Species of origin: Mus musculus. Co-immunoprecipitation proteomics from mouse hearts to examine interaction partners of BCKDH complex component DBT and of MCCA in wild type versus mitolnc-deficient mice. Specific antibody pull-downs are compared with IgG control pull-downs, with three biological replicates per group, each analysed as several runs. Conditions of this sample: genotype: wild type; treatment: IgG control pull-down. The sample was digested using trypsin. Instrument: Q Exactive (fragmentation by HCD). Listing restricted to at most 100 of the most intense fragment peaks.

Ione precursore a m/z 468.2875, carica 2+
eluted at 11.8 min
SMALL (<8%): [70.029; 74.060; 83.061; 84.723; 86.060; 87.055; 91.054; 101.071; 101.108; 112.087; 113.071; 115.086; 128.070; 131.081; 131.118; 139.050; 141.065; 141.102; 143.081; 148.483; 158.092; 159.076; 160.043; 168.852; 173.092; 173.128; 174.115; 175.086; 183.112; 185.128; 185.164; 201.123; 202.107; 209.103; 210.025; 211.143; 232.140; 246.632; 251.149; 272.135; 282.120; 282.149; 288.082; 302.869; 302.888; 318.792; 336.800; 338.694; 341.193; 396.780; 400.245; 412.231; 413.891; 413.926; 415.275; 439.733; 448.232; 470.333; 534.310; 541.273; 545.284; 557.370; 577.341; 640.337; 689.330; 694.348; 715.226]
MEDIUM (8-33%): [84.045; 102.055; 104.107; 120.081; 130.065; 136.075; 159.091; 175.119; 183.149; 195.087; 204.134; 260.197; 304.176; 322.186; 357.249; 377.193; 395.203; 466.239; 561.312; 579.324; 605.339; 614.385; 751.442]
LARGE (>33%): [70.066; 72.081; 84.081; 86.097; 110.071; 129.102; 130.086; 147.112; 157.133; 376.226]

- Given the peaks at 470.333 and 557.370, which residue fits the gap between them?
  The observed gap, 87.037, agrees with the residue mass of serine (S), 87.032.

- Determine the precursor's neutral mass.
  The value is 934.560 Da, the product of (m/z − 1.00728) and 2.

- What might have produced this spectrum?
  AIHGSLPIK - high

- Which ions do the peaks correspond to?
  m/z 86.097: imm. L/I
m/z 70.066: imm. P
m/z 110.071: imm. H
m/z 147.112: y1
m/z 84.081: imm. K-NH3
m/z 129.102: y1-H2O
m/z 130.086: y1-NH3
m/z 157.133: a2
m/z 376.226: y7^2+
m/z 395.203: internal-IHGS
m/z 357.249: y3
m/z 614.385: y6
m/z 579.324: b6
m/z 322.186: b3
m/z 751.442: y7
m/z 561.312: b6-H2O
m/z 304.176: b3-H2O
m/z 195.087: internal-HG
m/z 183.149: internal-LP-CO
m/z 466.239: b5
m/z 260.197: y2
m/z 282.120: internal-HGS
m/z 211.143: internal-LP
m/z 185.128: b2
m/z 448.232: b5-H2O
m/z 470.333: y4
m/z 338.694: b7^2+
m/z 183.112: internal-SL-H2O
m/z 173.128: internal-SL-CO
m/z 201.123: internal-SL
m/z 101.108: imm. K
m/z 557.370: y5
m/z 251.149: internal-IH

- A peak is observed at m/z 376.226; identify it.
  m/z 376.226 is assigned as y7^2+, that is, the last 7 residues (HGSLPIK), charge 2+.